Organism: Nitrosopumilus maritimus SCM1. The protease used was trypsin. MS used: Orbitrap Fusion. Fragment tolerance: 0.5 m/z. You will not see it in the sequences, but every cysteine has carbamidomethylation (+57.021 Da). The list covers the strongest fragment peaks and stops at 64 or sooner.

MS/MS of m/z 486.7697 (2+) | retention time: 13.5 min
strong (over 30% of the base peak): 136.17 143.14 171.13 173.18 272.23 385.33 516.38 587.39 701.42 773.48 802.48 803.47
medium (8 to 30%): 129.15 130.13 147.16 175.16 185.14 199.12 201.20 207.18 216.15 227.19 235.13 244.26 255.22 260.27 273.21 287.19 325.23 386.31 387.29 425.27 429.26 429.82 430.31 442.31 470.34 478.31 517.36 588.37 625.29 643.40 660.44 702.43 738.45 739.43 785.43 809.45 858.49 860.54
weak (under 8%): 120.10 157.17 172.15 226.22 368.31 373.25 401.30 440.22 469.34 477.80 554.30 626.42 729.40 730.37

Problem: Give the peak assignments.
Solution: y1 +R (175.16), y3 +IP (385.33), y4 +M (516.38), y5 +A (587.39), y6 +N (701.42), y7 +T (802.48), b2 +AV (171.13), y1-H2O (157.17), y7-NH3 (785.43), b5-NH3 (440.22), a2 (143.14), a3 (244.26), a5 (429.26), y2-NH3 or b3-NH3 (255.22), y2 or b3 (272.23), precursor-H2O++ (477.80), y4 M+1 (517.36), y6 M+1 (702.43), y7 M+1 (803.47)

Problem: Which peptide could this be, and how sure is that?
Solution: AVTNAMIPR
Posterior probability: 0.99

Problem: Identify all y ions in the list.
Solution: y1, y3, y4, y5, y6 and y7.

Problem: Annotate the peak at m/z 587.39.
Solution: The m/z 587.39 peak is y5, meaning the last 5 residues (AMIPR), charge 1+.

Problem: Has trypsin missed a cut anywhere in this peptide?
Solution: No, none.